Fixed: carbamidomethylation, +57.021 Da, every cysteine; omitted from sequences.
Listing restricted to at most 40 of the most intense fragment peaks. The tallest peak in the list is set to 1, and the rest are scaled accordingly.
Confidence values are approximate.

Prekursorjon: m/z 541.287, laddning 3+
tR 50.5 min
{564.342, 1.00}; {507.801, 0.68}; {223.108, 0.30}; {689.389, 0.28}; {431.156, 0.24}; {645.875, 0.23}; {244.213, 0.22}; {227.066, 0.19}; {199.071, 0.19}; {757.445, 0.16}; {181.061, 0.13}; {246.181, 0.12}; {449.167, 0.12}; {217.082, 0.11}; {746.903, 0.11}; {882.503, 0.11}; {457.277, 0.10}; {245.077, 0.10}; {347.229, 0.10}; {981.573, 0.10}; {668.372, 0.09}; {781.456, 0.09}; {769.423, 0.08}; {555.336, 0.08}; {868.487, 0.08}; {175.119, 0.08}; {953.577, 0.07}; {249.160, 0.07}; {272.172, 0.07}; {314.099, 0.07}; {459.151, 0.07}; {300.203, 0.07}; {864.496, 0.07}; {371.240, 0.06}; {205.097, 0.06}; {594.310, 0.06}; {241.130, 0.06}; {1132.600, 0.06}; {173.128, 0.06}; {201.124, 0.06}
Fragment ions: 173.128 (TV-CO internal), 201.124 (TV internal), 217.082 (a2), 227.066 (b2-H2O), 245.077 (b2), 246.181 (y2), 314.099 (b3-H2O), 347.229 (y3), 371.240 (LTR internal), 457.277 (y8^2), 507.801 (y9^2), 555.336 (y10-H2O^2), 564.342 (y10^2), 645.875 (y11^2), 689.389 (y12^2), 746.903 (y13^2), 757.445 (y7)
Putative peptide: EDSYLTRPAIETVK
How sure: near certain
PTMs: none; Formula: C71H116N18O25

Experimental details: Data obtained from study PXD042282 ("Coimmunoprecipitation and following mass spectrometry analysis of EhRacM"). The sample under study is from Entamoeba histolytica HM-1:IMSS. Sample details: strain: HM-1:IMSS; material: trophozoites; genotype: HA-EhRacM overexpression; treatment: DSP crosslinking; medium: BIS medium; extract: anti-HA co-immunoprecipitation eluate. The peptides come from proteins digested with trypsin. Instrument: Orbitrap Fusion Lumos.